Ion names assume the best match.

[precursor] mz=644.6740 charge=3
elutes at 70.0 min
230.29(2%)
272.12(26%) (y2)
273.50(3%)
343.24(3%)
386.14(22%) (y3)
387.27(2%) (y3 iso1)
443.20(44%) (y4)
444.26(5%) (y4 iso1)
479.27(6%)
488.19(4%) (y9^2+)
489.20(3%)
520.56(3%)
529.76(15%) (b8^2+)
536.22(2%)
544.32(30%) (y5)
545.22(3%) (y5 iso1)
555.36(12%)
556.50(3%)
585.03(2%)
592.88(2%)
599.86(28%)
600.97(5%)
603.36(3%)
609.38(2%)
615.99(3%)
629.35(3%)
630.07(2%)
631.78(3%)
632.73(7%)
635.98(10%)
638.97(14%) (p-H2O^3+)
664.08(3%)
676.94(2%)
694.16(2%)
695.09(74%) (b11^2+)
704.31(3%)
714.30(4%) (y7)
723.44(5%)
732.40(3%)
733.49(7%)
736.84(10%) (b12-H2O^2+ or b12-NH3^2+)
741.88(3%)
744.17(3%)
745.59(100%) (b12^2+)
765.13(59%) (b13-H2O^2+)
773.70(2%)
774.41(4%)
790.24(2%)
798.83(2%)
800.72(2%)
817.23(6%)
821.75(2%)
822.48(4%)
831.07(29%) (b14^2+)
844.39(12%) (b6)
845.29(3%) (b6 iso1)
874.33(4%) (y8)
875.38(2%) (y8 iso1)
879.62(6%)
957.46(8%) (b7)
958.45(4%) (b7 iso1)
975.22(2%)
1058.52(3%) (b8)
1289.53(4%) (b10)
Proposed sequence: [TMT6plex]-EGDTLVLTC[Carbamidomethyl]AVTGNPR - 99%
Modified residues: a TMT 6/10/11-plex tag on the N-terminus and carbamidomethylation on C9
Formula: C78[13C]4H139N22[15N]O28S
Calculated monoisotopic mass: 1930.9985 Da
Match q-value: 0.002
Precursor neutral mass: 1931.000 Da
Order not fixed by the main ion series: E1-V6, P15-R16

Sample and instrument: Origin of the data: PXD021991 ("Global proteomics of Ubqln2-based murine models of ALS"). The study's record names Homo sapiens and Mus musculus. Sample conditions: material: hippocampus; tmt channels: Ubqln2 knockout and wild type littermates mixed; method: TMT10-plex SPS-MS3, Orbitrap Fusion; fraction: 1. The protease here was trypsin. The peptide ions were fragmented by CID. MS2 resolution: low (0.5 m/z tolerance).